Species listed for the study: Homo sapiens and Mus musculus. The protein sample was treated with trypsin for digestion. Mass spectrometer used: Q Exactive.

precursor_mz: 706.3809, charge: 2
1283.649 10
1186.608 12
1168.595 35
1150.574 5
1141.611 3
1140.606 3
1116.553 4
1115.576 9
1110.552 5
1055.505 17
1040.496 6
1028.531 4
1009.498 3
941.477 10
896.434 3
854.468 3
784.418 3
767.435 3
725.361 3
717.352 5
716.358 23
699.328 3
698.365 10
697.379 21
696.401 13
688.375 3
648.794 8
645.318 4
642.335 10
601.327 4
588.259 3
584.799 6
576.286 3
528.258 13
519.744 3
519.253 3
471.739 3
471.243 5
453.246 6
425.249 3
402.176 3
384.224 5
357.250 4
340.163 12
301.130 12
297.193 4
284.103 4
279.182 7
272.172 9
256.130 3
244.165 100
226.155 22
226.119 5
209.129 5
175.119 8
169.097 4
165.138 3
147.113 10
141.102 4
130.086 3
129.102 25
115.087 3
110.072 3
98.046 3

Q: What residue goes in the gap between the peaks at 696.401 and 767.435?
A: Subtraction gives 71.034, which matches the residue mass of alanine (A) (71.037).

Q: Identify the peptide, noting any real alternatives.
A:
1) KPASSSSAPQNIPK (prob. 0.99)

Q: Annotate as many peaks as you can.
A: 147.113 -> y1, 244.165 -> y2, 357.250 -> y3, 696.401 -> y6, 767.435 -> y7, 854.468 -> y8, 1028.531 -> y10, 1115.576 -> y11, 1186.608 -> y12, 1283.649 -> y13, 642.335 -> y13²⁺, 226.155 -> b2, 297.193 -> b3, 384.224 -> b4, 645.318 -> b7, 716.358 -> b8, 941.477 -> b10, 471.243 -> b10²⁺, 1055.505 -> b11, 528.258 -> b11²⁺, 1168.595 -> b12, 584.799 -> b12²⁺, 129.102 -> y1-H2O, 130.086 -> y1-NH3, 209.129 -> b2-NH3, 279.182 -> b3-H2O, 453.246 -> b5-H2O, 699.328 -> b8-NH3, 519.253 -> b11-H2O²⁺, 519.744 -> b11-NH3²⁺, 1150.574 -> b12-H2O, 576.286 -> b12-NH3²⁺, 1140.606 -> a12, 697.379 -> precursor-H2O²⁺, 141.102 -> internal PA-CO, 169.097 -> internal PA, 226.119 -> internal PQ, 256.130 -> internal PAS, 340.163 -> internal PQN, 1141.611 -> a12 M+1

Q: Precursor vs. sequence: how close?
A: The calculated m/z equals 706.3806; accordingly, the error equals +0.4 ppm.

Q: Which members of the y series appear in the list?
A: y1, y2, y3, y6, y7, y8, y10, y11, y12 and y13.

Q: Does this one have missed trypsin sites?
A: No.

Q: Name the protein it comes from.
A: Enhancer of mRNA-decapping protein 3 (EDC3, Q96F86, Homo sapiens), residues 106 to 119.